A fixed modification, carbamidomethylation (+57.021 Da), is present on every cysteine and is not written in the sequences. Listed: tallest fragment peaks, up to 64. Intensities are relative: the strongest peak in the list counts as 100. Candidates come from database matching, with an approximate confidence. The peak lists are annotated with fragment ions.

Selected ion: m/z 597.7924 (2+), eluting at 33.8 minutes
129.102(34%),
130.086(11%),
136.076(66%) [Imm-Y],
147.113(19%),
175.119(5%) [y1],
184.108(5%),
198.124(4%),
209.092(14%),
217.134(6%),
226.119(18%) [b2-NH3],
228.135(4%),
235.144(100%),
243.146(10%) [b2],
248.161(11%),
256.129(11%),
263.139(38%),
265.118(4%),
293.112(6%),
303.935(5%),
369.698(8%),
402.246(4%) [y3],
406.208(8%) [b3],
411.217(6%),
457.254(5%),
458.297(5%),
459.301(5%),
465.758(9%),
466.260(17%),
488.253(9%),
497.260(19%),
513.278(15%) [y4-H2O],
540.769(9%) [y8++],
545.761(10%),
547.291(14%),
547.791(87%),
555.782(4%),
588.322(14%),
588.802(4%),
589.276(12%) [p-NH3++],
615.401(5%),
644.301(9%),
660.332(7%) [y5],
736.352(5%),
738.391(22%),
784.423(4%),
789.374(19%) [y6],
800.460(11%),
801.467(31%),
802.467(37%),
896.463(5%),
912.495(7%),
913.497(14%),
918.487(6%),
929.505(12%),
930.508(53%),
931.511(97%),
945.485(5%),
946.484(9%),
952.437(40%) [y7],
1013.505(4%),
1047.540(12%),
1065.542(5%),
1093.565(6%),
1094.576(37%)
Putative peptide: NKYEEEINR
Posterior probability: 0.99
Could also be: n/a
Mods: none | Elemental formula: C50H79N15O19 | Calculated monoisotopic mass: 1193.5677 Da | Protein: Keratin, type II cytoskeletal 7 (Krt7, Q9DCV7) | Species: Mus musculus | Observed mass: 1193.570 Da | Order not fixed by the main ion series: I7-N8

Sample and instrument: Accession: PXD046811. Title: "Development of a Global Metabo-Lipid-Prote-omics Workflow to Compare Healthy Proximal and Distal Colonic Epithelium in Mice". Source species: Mus musculus. Conditions of this sample: genotype: wild type; health: healthy. Cleavage enzyme: trypsin. Spectra were acquired by HCD fragmentation; the instrument was Q Exactive HF-X.